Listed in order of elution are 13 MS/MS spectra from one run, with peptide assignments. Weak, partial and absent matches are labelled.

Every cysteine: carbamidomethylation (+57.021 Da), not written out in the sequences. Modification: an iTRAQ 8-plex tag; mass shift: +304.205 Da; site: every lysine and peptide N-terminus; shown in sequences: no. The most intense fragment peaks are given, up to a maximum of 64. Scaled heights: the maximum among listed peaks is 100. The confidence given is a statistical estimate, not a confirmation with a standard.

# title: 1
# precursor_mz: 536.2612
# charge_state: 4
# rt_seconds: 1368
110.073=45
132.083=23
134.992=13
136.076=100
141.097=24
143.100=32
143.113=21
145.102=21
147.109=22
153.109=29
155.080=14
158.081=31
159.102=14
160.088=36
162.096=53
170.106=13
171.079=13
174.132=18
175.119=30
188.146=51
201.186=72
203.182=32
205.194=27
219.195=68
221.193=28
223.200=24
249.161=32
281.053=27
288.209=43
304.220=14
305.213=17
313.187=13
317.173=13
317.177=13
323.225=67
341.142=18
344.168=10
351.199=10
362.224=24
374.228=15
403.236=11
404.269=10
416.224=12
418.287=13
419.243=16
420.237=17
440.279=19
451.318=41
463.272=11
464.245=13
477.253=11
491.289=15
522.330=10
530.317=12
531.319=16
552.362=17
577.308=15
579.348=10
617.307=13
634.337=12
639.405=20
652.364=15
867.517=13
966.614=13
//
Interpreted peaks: none
Suggested sequence: no reliable match

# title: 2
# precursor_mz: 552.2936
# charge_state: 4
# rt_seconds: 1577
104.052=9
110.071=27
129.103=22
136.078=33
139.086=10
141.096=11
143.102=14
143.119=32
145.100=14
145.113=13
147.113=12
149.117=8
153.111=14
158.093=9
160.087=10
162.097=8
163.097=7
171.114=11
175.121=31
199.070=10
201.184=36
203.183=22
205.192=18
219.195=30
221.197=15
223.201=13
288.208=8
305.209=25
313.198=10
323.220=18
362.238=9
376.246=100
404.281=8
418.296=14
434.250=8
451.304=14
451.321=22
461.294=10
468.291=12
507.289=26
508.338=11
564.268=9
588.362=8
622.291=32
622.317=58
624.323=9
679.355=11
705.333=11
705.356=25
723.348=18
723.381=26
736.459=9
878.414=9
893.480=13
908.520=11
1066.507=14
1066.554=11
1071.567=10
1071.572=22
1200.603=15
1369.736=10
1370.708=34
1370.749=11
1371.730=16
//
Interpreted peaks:
175.121	y1+ +R
736.459	y3+ +KE
908.520	y5+ +GD
1071.572	y6+ +Y
1200.603	y7+ +E
1370.708	y9+ +GI
376.246	b1+ +A
507.289	b2+ +M
622.317	b3+ +D
893.480	b6+ +TLG
158.093	y1-NH3+
705.356	b4-H2O+
104.052	imm(M)
136.078	imm(Y)
Suggested sequence: AMDTLGIEYGDKER 99%
Elemental formula: C81[13C]14H156N24[15N]2O31S

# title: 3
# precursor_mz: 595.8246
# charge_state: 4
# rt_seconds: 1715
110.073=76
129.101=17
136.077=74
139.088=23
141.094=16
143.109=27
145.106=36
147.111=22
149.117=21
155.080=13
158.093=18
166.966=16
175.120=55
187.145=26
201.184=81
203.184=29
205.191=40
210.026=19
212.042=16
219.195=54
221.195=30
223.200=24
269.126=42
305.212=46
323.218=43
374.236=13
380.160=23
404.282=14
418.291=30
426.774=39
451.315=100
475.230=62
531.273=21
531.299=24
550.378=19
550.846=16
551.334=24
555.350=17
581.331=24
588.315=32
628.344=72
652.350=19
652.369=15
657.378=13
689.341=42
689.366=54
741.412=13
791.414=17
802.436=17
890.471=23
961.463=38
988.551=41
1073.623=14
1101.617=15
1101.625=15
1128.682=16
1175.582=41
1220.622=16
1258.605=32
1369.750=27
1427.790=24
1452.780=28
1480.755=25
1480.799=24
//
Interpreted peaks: none
Suggested sequence: unidentified

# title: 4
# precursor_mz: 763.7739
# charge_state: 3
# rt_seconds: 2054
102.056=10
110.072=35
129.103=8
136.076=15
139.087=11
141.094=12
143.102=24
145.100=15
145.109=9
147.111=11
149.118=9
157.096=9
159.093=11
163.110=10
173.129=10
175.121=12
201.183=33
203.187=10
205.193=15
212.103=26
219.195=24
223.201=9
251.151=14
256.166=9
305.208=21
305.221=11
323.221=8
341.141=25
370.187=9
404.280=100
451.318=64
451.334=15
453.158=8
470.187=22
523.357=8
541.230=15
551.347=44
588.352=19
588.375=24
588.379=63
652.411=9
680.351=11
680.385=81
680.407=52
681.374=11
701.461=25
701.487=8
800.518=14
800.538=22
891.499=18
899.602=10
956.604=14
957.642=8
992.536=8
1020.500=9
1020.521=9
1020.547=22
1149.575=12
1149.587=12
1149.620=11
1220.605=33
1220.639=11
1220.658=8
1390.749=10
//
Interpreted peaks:
451.318	y1+ +K
588.379	y2+ +H
701.461	y3+ +L
800.538	y4+ +V
899.602	y5+ +V
956.604	y6+ +G
404.280	b1+ +V
551.347	b2+ +F
680.385	b3+ +E
891.499	b5+ +PN
1020.521	b6+ +E
1149.575	b7+ +E
1220.605	b8+ +A
523.357	a2+
992.536	a6+
129.103	int GV-CO
157.096	int GV
212.103	int PN
251.151	int LH
256.166	int GVV
470.187	int EPNE
102.056	imm(E)
110.072	imm(H)
Suggested sequence: VFEPNEEALGVVLHK 99%
Elemental formula: C91[13C]14H169N25[15N]2O29

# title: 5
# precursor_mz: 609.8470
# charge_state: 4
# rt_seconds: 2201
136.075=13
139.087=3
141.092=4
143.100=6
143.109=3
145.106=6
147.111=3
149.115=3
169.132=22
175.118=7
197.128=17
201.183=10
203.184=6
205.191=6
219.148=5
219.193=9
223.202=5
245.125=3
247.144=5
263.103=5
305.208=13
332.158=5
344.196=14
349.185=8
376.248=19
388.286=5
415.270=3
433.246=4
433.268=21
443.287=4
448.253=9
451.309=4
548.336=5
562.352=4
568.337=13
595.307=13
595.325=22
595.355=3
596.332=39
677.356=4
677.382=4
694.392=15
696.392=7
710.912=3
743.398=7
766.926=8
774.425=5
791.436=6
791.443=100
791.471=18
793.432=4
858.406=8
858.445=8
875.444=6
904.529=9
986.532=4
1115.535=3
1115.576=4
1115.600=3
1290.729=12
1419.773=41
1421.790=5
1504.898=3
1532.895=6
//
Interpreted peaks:
175.118	y1+ +R
349.185	y3+ +SS
448.253	y4+ +V
595.325	y5+ +F
694.392	y6+ +V
791.443	y7+ +P
904.529	y8+ +I
376.248	b1+ +A
433.268	b2+ +G
596.332	b3+ +Y
743.398	b4+ +F
858.445	b5+ +D
1290.729	b6+ +K
1419.773	b7+ +E
766.926	b8++ +I
245.125	y2-NH3+
332.158	y3-NH3+
677.356	y6-NH3+
774.425	y7-NH3+
568.337	a3+
169.132	int PV-CO
197.128	int PV
219.148	int VF-CO
247.144	int VF
263.103	int FD
344.196	int PVF
433.246	int VFVS
548.336	int DK
562.352	int KE
136.075	imm(Y)
Suggested sequence: AGYFDKEIIPVFVSSR 99%
Elemental formula: C100[13C]14H178N26[15N]2O30

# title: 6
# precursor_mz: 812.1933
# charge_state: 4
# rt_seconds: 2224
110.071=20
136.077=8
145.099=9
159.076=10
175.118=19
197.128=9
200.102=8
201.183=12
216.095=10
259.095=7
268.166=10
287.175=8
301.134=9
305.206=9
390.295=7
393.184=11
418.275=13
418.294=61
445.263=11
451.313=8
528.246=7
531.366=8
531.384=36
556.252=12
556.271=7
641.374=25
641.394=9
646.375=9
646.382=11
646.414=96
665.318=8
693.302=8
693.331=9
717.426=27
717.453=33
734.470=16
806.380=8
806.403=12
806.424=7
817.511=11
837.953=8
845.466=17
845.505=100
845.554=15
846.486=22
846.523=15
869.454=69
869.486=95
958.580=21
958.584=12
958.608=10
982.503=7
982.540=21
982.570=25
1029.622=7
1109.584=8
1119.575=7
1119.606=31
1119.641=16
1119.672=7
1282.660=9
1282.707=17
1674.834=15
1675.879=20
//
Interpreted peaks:
175.118	y1+ +R
641.374	y6+
869.454	y8+ +PM
982.540	y9+ +L
1119.606	y10+ +H
1282.660	y11+ +Y
1674.834	y15+
418.294	b1+ +L
531.384	b2+ +L
646.414	b3+ +D
717.453	b4+ +A
845.505	b5+ +Q
958.584	b6+ +L
1029.622	b7+ +A
390.295	a1+
817.511	a5+
159.076	int TG
197.128	int PV
200.102	int AQ
268.166	int PVA
393.184	int PTGH
556.252	int PTGHY
110.071	imm(H)
136.077	imm(Y)
Suggested sequence: LLDAQLATGGVIDPTGHYHLPMPVAAQR 99%
Elemental formula: C138[13C]7H233N40[15N]O41S

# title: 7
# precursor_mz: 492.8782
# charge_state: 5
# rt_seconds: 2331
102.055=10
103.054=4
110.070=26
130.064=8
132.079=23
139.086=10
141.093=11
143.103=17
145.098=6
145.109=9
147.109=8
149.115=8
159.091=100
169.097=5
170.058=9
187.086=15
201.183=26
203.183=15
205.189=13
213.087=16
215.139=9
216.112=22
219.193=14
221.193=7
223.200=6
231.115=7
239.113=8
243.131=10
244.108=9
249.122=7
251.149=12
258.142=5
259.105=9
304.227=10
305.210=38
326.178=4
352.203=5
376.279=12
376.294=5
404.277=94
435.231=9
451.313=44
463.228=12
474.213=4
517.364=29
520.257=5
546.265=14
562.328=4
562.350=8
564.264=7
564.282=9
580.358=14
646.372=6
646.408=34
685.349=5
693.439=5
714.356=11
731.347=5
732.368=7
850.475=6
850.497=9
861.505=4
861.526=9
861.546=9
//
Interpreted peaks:
451.313	y1+ +K
580.358	y2+ +E
693.439	y3+ +L
861.526	y5+ +PA
404.277	b1+ +V
517.364	b2+ +L
646.408	b3+ +E
850.497	b5+ +FG
562.350	y2-H2O+
376.279	a1+
169.097	int PA
213.087	int PD
215.139	int LE-CO
216.112	int GW-CO
239.113	int HT
243.131	int LE
244.108	int GW
251.149	int LH
463.228	int PDLH
102.055	imm(E)
110.070	imm(H)
159.091	imm(W)
305.210	tag ion
Suggested sequence: VLEFGWPDLHTPALEK 99%
Elemental formula: C102[13C]14H178N26[15N]2O30

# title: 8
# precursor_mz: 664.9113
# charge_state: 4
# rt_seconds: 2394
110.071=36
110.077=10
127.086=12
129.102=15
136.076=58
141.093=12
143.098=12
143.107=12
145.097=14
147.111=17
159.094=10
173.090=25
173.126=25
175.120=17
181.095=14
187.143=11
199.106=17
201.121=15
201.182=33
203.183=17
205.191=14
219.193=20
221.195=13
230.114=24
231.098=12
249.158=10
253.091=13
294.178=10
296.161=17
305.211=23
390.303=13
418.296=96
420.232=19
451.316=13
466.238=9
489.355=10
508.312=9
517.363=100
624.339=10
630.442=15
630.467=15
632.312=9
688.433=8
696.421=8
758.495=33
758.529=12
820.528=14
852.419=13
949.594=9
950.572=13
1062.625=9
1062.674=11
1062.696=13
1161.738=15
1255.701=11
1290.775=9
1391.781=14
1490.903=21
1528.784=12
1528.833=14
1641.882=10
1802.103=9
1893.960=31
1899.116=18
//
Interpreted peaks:
175.120	y1+ +R
820.528	y4+ +VNK
1062.674	y6+ +IE
1161.738	y7+ +V
1290.775	y8+ +E
696.421	y9++ +T
1490.903	y10+ +V
1802.103	y13+ +PTI
1899.116	y14+ +P
418.296	b1+ +I
517.363	b2+ +V
630.442	b3+ +L
758.495	b4+ +Q
390.303	a1+
296.161	int PPT
508.312	int PPTIV
305.211	tag ion
Suggested sequence: IVLQPPTIVTEVIEVNKR 99%
Elemental formula: C107[13C]14H210N30[15N]2O33

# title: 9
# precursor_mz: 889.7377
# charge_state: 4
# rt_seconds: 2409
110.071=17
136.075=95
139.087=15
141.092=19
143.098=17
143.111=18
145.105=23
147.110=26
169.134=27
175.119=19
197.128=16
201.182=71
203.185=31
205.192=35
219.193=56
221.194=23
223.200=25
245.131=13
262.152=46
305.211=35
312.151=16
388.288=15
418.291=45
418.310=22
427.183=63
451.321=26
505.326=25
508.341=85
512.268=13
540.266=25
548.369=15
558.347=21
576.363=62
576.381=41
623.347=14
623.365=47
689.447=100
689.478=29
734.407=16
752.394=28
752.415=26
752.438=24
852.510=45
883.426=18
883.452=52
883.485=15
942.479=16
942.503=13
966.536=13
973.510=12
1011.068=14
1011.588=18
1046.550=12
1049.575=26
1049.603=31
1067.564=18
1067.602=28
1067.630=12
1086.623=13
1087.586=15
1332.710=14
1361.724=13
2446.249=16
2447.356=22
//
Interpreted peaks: none
Suggested sequence: none found

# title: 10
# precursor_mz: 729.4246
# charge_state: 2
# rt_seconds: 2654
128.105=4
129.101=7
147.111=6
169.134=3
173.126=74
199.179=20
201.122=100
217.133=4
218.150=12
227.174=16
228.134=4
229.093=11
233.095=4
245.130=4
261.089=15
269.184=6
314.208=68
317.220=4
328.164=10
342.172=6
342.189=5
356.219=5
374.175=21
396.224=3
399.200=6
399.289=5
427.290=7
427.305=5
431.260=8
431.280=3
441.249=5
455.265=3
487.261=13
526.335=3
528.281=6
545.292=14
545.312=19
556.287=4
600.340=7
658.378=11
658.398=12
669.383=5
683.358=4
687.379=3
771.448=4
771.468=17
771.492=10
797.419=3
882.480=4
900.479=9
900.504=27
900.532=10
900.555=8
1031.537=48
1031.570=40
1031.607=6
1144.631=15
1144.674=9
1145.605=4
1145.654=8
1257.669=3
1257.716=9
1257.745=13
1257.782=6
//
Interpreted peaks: none
Suggested sequence: unassigned

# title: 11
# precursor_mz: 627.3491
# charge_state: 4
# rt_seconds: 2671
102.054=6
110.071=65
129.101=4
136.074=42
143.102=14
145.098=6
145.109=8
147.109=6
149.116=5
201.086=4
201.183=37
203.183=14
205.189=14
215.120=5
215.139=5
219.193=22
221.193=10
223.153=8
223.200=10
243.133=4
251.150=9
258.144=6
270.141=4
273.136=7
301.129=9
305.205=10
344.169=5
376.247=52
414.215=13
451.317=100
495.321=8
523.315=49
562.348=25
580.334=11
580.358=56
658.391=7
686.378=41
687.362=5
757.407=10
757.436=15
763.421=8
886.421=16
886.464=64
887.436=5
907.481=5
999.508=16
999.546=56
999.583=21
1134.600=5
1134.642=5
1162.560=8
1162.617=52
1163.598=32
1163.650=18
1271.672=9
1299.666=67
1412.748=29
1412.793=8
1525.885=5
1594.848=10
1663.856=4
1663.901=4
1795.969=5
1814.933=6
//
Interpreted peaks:
451.317	y1+ +K
580.358	y2+ +E
376.247	b1+ +A
523.315	b2+ +F
686.378	b3+ +Y
757.407	b4+ +A
886.464	b5+ +E
999.546	b6+ +L
1162.617	b7+ +Y
1299.666	b8+ +H
1412.748	b9+ +I
763.421	b10++ +I
907.481	b13++ +SSN
562.348	y2-H2O+
1594.848	b11-H2O+
495.321	a2+
658.391	a3+
1271.672	a8+
201.086	int AE
215.139	int EL-CO
223.153	int HI-CO
243.133	int EL
251.150	int HI
273.136	int YH-CO
301.129	int YH
414.215	int LYH
102.054	imm(E)
110.071	imm(H)
136.074	imm(Y)
Suggested sequence: AFYAELYHIISSNLEK 99%
Elemental formula: C103[13C]14H180N26[15N]2O32

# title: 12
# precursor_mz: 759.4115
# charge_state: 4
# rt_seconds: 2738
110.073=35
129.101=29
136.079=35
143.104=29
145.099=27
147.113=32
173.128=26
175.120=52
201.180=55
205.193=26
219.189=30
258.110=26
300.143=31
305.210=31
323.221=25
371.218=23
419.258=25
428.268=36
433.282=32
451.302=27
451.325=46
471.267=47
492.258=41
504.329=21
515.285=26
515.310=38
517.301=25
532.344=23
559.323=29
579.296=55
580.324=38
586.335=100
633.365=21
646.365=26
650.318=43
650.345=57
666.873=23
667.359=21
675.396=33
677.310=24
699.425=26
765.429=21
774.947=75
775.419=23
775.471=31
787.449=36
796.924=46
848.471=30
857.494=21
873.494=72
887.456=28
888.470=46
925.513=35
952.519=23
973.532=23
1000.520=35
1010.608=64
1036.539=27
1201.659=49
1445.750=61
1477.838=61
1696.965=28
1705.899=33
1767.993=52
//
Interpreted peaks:
175.120	y1+ +R
492.258	y4+ +GM[Oxidation]I
579.296	y5+ +S
650.318	y6+ +A
1036.539	y10+
1010.608	b4+
675.396	b7++ +PLE
1477.838	b8+ +Q
774.947	b9++ +A
848.471	b10++ +F
666.873	b7-NH3++
925.513	b12-H2O++
305.210	tag ion
Suggested sequence: GSEKPLEQAFATMVSSLASGM[Oxidation]IR 90%
Elemental formula: C117[13C]14H220N34[15N]2O41S2

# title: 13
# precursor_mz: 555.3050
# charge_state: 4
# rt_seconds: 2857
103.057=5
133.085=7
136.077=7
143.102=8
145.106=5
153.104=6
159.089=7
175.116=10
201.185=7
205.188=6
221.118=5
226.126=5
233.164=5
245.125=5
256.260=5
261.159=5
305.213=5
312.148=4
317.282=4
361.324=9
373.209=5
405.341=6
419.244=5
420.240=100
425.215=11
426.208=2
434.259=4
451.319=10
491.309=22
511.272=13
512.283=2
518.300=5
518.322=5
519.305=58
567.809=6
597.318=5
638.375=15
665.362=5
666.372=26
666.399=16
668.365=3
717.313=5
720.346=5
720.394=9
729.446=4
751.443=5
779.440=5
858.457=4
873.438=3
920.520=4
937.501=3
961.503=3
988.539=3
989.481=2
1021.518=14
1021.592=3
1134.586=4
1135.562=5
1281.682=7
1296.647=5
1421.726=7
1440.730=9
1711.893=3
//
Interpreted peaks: none
Suggested sequence: unassigned

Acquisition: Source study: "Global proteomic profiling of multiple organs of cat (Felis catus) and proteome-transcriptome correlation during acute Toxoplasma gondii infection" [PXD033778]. Sample origin: Felis catus. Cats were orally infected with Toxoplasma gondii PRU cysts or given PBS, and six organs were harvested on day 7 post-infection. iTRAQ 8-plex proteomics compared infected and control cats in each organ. Sample conditions: time: 7 days post-infection. Peptides were generated by digestion with trypsin. Spectra from TripleTOF 5600.